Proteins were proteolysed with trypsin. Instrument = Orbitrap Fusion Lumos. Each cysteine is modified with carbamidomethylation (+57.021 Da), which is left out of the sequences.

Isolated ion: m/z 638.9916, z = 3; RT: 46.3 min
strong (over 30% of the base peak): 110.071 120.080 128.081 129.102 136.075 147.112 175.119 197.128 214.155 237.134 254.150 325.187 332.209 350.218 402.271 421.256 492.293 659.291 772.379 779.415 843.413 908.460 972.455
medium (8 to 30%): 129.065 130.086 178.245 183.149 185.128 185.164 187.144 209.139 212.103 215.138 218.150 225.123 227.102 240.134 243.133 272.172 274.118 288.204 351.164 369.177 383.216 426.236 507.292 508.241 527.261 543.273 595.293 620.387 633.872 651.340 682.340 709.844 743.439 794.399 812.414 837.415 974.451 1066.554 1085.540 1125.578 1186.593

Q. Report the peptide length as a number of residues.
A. Length: 17 residues.

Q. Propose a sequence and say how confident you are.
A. QIGSLTETLEAIEM(ox)AHR
Reliability: confident

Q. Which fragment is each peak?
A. 110.071 = imm. H, 175.119 = y1, 214.155 = a2, 225.123 = b2-NH3, 369.177 = b4-NH3, 383.216 = y3, 543.273 = y9^2+, 595.293 = y5-CH4SO, 659.291 = y5, 772.379 = y6, 779.415 = y7-CH4SO, 812.414 = b8-H2O, 837.415 = y15^2+, 843.413 = y7, 908.460 = y8-CH4SO, 972.455 = y8, 1085.540 = y9, 1125.578 = b11-H2O, 1186.593 = y10

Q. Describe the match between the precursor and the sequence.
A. Against the calculated m/z of 638.9912, the error is +0.7 ppm.